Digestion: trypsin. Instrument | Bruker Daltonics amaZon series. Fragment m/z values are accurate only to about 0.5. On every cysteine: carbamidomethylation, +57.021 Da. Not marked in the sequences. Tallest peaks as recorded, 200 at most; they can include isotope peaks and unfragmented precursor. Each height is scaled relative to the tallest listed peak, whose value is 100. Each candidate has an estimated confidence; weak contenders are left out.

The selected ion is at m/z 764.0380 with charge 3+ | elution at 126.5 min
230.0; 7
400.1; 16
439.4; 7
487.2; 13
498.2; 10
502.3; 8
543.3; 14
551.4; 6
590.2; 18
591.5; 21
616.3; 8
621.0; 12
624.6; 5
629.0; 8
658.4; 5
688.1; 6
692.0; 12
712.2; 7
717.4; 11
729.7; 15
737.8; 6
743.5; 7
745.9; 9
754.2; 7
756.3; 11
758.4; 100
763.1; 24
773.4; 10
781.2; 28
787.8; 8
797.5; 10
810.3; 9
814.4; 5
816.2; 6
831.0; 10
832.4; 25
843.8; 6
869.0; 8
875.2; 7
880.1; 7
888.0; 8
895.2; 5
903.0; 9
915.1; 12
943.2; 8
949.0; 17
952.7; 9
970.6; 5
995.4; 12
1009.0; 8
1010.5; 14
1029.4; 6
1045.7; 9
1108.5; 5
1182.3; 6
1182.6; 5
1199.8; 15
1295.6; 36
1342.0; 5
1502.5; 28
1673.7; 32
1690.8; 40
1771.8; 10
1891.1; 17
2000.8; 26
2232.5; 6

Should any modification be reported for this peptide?
Modifications to report: none.

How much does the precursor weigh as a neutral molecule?
The neutral mass is 2289.092 Da, from (m/z − 1.00728) × 3.

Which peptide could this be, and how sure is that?
- SIAQSLEEGPVAIYDTNDDPR (confidence 0.99)

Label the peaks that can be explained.
b4 (400.1), b5 (487.2), y8 2+ or b10-H2O 2+ (498.2), y4 (502.3), y10 2+ (590.2), y5 (616.3), b7-NH3 (712.2), y6 (717.4), b7 or b14 2+ (729.7), p-H2O 3+ (758.4), y14 2+ (781.2), b15 2+ (787.8), y7-H2O (814.4), y7 (832.4), b17 2+ (895.2), b18 2+ (952.7), y8 (995.4), y19 2+ (1045.7), y9 (1108.5), b12 (1182.6), b13 (1295.6), y15-NH3 (1673.7), y15 (1690.8), b17-NH3 (1771.8), y17 (1891.1), b19-H2O or y18-H2O (2000.8)

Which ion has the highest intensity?
The signal at m/z 758.4 corresponds to p-H2O 3+, namely the whole peptide after loss of water.

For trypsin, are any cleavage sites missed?
None.

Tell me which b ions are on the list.
b4, b5, b12, b13, b15, b17 and b18.

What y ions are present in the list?
y4, y5, y6, y7, y8, y9, y10, y14, y15, y17 and y19.